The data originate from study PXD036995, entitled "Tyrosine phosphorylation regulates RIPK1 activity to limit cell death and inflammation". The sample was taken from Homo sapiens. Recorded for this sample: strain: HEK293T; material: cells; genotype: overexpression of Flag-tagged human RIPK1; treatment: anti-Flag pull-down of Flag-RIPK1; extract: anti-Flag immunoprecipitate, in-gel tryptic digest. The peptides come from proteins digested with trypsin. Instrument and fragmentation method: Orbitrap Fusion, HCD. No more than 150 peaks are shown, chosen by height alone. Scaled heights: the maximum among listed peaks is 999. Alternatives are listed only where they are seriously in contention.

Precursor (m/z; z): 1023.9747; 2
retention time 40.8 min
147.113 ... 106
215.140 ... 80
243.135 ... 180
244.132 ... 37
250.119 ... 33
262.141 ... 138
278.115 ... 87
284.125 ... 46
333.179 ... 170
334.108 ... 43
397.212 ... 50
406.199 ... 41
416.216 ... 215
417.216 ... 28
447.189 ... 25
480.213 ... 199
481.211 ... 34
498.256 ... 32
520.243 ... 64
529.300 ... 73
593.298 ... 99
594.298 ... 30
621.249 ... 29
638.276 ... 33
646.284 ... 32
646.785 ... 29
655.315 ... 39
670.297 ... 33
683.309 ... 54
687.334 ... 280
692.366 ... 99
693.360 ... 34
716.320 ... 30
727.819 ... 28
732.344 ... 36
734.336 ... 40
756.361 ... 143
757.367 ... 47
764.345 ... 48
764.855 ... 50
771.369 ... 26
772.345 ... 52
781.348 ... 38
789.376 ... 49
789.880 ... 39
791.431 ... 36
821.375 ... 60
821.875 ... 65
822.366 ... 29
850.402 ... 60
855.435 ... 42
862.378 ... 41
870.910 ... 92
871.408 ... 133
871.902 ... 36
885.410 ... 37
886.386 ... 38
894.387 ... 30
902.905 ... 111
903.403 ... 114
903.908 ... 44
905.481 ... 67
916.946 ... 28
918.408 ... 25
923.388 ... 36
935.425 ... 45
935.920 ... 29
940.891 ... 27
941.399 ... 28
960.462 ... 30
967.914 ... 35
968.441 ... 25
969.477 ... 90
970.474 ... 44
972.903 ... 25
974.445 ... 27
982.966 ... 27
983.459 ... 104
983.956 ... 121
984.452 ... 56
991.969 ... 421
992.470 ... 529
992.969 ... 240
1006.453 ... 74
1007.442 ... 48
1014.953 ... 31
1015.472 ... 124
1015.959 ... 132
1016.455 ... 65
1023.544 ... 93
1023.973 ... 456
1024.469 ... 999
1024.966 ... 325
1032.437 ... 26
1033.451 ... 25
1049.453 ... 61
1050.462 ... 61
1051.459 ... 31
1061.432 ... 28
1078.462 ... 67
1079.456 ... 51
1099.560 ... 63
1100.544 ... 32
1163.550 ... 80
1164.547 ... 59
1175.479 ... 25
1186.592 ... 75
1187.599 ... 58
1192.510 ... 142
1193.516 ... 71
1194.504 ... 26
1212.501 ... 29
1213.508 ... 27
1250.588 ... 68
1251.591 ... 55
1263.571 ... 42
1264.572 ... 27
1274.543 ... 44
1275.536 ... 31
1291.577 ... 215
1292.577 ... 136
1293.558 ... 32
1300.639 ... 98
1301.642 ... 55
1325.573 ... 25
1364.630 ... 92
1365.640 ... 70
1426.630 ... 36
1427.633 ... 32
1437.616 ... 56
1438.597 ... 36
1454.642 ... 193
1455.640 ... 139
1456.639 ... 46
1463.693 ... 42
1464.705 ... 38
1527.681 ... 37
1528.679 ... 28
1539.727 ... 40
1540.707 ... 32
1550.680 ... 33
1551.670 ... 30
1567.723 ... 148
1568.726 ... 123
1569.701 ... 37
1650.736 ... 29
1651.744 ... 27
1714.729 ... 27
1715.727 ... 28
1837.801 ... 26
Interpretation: LEYNYNSH(cam)NVYIM(ox)ADK
Match probability: 0.90
Formula: C90H131N23O30S | Share of listed intensity explained: 75% | Source protein: Green fluorescent protein (GFP, P42212) | Organism: Aequorea victoria | Neutral mass: 2045.935 Da
Matched peaks:
y1 147.113
a2 215.140
b2 243.135
y2-H2O 244.132
int. YN-CO 250.119
y2 262.141
int. YN 278.115
y3 333.179
int. M(ox)AD 334.108
b3 406.199
y4-CH4SO 416.216
y4-CH4SO+i 417.216
int. IM(ox)AD 447.189
y4 480.213
b4 520.243
y5-CH4SO 529.300
y5 593.298
y5+i 594.298
b10(2+) 646.284
b10(2+)+i 646.785
a5 655.315
b5 683.309
y6-CH4SO 692.366
b11(2+) 727.819
y6 756.361
y6+i 757.367
y12(2+) 764.345
y13-CH4SO(2+) 789.376
y13-CH4SO(2+)+i 789.880
y7-CH4SO 791.431
y13(2+) 821.375
y13(2+)+i 821.875
y7 855.435
y14-CH4SO(2+) 870.910
y14-CH4SO(2+)+i 871.408
y14-CH4SO(2+)+2i 871.902
y14-NH3(2+) 894.387
y14(2+) 902.905
y14(2+)+i 903.403
y14(2+)+2i 903.908
y8-CH4SO 905.481
y8 969.477
y8+i 970.474
prec-CH4SO(2+) 991.969
prec-CH4SO(2+)+i 992.470
prec-CH4SO(2+)+2i 992.969
prec-H2O(2+) 1014.953
prec(2+) 1023.973
prec(2+)+i 1024.469
prec(2+)+2i 1024.966
a8 1050.462
a8+i 1051.459
b8-NH3 1061.432
b8 1078.462
b8+i 1079.456
y9-CH4SO 1099.560
y9 1163.550
y9+i 1164.547
b9-NH3 1175.479
y10-CH4SO 1186.592
y10-CH4SO+i 1187.599
b9 1192.510
b9+i 1193.516
y10 1250.588
y10+i 1251.591
b10-NH3 1274.543
b10-NH3+i 1275.536
b10 1291.577
b10+i 1292.577
y11-CH4SO 1300.639
y11-CH4SO+i 1301.642
y11 1364.630
y11+i 1365.640
b11-NH3 1437.616
b11 1454.642
b11+i 1455.640
b11+2i 1456.639
y12-CH4SO 1463.693
y12-CH4SO+i 1464.705
y12 1527.681
y12+i 1528.679
a12 1539.727
b12-NH3 1550.680
b12 1567.723
b12+i 1568.726